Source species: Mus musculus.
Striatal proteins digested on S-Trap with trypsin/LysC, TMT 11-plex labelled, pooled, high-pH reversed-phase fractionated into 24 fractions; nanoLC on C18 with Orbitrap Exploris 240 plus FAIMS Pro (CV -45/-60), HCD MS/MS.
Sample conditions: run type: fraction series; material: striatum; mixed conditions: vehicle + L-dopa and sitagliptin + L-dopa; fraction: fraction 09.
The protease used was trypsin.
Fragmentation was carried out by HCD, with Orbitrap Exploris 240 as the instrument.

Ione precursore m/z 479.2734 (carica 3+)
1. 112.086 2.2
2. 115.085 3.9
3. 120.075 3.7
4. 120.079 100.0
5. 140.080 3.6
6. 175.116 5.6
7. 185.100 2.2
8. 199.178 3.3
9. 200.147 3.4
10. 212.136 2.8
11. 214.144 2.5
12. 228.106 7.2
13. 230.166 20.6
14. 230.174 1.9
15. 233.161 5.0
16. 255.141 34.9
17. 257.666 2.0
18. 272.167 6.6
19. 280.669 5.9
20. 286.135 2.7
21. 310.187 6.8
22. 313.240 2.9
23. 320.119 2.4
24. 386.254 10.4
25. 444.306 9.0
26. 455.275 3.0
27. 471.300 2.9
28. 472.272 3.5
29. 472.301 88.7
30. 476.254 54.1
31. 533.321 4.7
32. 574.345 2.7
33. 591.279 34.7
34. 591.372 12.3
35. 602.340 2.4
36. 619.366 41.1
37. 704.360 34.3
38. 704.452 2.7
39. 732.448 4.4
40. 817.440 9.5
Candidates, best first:
1. NK[TMT6plex]FLIDGFPR, probability 0.99
Modifications: a TMT 6/10/11-plex tag on K2
Molecular formula: C65[13C]4H107N16[15N]O16
Calculated mass: 1434.8186 Da
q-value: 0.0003
Source protein: UMP-CMP kinase (Cmpk1, Q9DBP5)
Protein's organism: Mus musculus
Observed mass: 1434.798 Da
Peak annotations: 120.079 -> F immonium; 472.301 -> b2; 476.254 -> y4; 619.366 -> b3; 255.141 -> y2-NH3; 591.279 -> y5; 704.360 -> y6; 230.166 -> cleaved tag; 591.372 -> a3; 817.440 -> y7; 444.306 -> a2; 310.187 -> b3 2+; 272.167 -> y2; 175.116 -> y1; 732.448 -> b4; 472.272 -> b6-NH3 2+; 455.275 -> b2-NH3; 704.452 -> a4; 286.135 -> internal-IDG; 320.119 -> internal-DGF; 602.340 -> b3-NH3; 112.086 -> R-NH3 immonium